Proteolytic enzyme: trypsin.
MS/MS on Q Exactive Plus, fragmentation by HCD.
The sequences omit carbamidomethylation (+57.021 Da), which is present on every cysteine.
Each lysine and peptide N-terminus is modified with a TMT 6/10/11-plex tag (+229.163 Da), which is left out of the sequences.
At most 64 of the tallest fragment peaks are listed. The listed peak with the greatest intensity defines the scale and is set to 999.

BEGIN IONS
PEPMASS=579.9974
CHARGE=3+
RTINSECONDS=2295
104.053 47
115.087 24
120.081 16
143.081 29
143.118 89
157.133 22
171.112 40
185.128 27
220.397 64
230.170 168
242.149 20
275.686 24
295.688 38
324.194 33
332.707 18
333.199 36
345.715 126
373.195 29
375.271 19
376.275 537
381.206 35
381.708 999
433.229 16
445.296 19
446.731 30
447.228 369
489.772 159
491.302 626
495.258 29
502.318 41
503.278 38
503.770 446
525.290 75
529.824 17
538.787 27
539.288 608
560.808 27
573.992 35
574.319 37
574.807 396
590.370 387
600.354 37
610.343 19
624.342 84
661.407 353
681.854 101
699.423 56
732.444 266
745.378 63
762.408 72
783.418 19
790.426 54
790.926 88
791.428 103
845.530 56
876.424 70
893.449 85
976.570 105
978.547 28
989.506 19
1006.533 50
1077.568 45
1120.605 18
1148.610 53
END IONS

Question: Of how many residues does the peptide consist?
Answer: 11 residues long.

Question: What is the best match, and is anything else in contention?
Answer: RFNDMLAAVDK - 99%

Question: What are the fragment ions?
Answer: 376.275 = y1 | 491.302 = y2 | 590.370 = y3 | 295.688 = y3²⁺ | 661.407 = y4 | 732.444 = y5 | 845.530 = y6 | 976.570 = y7 | 324.194 = b3²⁺ | 762.408 = b4 | 381.708 = b4²⁺ | 893.449 = b5 | 447.228 = b5²⁺ | 1006.533 = b6 | 503.770 = b6²⁺ | 1077.568 = b7 | 539.288 = b7²⁺ | 1148.610 = b8 | 574.807 = b8²⁺ | 624.342 = b9²⁺ | 681.854 = b10²⁺ | 745.378 = b4-NH3 | 373.195 = b4-NH3²⁺ | 876.424 = b5-NH3 | 989.506 = b6-NH3 | 495.258 = b6-NH3²⁺ | 1120.605 = a8 | 573.992 = parent-H2O³⁺ | 574.319 = parent-NH3³⁺ | 115.087 = internal AA-CO | 143.081 = internal AA | 143.118 = internal AV-CO | 157.133 = internal LA-CO | 171.112 = internal AV | 185.128 = internal LA | 242.149 = internal AAV | 104.053 = M immonium | 120.081 = F immonium | 230.170 = whole tag

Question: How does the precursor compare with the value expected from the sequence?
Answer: The mass error is +3.1 ppm, as the calculated m/z is 579.9956.